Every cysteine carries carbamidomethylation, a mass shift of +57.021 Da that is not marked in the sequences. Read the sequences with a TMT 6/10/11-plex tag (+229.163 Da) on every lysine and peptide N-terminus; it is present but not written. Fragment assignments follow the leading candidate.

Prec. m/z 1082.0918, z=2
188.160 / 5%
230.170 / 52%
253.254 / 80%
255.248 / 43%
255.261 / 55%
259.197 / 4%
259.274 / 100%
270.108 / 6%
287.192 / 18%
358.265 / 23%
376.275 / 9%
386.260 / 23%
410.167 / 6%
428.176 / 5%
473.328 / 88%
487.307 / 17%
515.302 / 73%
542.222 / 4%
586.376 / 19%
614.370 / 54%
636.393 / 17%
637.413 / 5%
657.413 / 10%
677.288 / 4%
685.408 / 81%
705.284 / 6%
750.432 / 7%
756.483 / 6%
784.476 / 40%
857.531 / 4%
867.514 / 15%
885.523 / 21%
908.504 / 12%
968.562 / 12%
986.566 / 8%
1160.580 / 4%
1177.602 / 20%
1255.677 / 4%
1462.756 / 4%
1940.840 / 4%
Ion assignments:
376.28  y1
473.33  y2
636.39  y3
750.43  y4
908.50  y6
1177.60  y9
287.19  b1
386.26  b2
515.30  b3
614.37  b4
685.41  b5
784.48  b6
885.52  b7
986.57  b8
1255.68  b11
1160.58  y9-NH3
867.51  b7-H2O
968.56  b8-H2O
259.20  a1
358.27  a2
487.31  a3
586.38  a4
657.41  a5
756.48  a6
857.53  a7
270.11  internal-PGD
428.18  internal-PGDGT
542.22  internal-PGDGTN
230.17  intact tag
Top hit: GVEVAVTTPGDGTNYPK
Match probability: 0.99
Elemental formula: C90[13C]8H157N21[15N]2O31 | Theoretical neutral mass: 2162.1625 Da | Matched intensity: 68% | Bonds covered: 13 of 16 | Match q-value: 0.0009 | Source protein: peptidylprolyl isomerase (MGAL_10B090571, A0A8B6EBJ6) | Taxon: Mytilus galloprovincialis | Stretches of unproven order: P9-D11, G12-T13

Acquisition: Taxon: Mytilus galloprovincialis. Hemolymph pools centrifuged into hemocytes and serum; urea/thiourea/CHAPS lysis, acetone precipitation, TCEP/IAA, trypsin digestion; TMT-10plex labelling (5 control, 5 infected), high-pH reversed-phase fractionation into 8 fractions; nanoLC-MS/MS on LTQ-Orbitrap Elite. The sample: run type: fraction series; material: hemocytes; tmt mix: 5 control and 5 Vibrio splendidus infected pools; fraction: high pH fraction 4. The peptides come from proteins digested with trypsin. The instrument in this experiment was LTQ Orbitrap Elite.